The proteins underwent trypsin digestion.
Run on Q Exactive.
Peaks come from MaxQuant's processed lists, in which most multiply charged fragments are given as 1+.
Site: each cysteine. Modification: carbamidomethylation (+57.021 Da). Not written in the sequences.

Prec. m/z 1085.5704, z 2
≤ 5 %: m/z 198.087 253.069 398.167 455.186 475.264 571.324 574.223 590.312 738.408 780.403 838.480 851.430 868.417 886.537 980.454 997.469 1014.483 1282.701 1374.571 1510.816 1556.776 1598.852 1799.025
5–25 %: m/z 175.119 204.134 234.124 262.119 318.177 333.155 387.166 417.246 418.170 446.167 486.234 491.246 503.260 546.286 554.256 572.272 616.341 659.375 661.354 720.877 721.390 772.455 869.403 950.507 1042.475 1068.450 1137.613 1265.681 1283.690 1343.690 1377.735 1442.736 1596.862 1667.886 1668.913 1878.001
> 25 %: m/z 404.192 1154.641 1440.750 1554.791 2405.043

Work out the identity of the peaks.
491.246 y5; 590.312 y6 +V; 661.354 y7 +A; 1343.690 y13; 1440.750 y14 +P; 720.877 y14++; 1554.791 y15 +N; 1667.886 y16 +I; 262.119 b2 +NF; 333.155 b3 +A; 404.192 b4 +A; 503.260 b5 +V; 616.341 b6 +I; 387.166 b4-NH3; 486.234 b5-NH3; 234.124 a2; 475.264 a5

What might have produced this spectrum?
NFAAVINPPQACILAVGGTEK [99%]

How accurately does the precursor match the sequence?
The m/z calculates to 1085.5699, so the error is +0.5 ppm.

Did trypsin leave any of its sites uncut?
None.

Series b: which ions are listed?
b2, b3, b4, b5 and b6.